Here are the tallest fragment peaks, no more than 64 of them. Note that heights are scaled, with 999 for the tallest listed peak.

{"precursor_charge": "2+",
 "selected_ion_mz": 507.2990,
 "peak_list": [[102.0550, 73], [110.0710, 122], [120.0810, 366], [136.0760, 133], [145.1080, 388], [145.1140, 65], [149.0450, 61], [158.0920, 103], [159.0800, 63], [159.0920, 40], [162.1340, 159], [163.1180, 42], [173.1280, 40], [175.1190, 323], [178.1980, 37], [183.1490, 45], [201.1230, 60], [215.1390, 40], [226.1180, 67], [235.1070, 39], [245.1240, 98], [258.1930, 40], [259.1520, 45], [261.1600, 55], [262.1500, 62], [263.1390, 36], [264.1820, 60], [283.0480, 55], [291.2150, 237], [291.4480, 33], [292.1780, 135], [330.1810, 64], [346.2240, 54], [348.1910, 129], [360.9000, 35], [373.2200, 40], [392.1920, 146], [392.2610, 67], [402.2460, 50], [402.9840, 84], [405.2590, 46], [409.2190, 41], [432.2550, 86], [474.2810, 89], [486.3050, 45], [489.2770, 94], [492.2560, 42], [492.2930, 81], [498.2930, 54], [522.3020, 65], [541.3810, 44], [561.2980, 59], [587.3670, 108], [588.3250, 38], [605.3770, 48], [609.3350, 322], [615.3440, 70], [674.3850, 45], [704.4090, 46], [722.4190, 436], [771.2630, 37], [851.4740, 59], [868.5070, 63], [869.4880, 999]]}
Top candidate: [iTRAQ4plex]-FISIFSR [weak]; else [iTRAQ4plex]-FIISFSR [very weak]
Peak labels (best match):
- imm(F), 120.0810
- whole tag, 145.1080
- y1-17, 158.0920
- y1, 175.1190
- y2-17, 245.1240
- y2, 262.1500
- a1, 264.1820
- b1, 292.1780
- SIF-18 internal, 330.1810
- SIF internal, 348.1910
- y3-17, 392.1920
- b2, 405.2590
- y3, 409.2190
- b3-18, 474.2810
- b3, 492.2930
- p-18(2+), 498.2930
- y4, 522.3020
- b4-18, 587.3670
- b4, 605.3770
- y5, 609.3350
- y6-18, 704.4090
- y6, 722.4190

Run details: Taxon: Mus musculus. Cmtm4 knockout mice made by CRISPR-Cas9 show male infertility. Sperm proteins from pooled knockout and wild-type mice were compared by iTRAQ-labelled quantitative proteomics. enzyme=trypsin. Acquisition instrument: Q Exactive.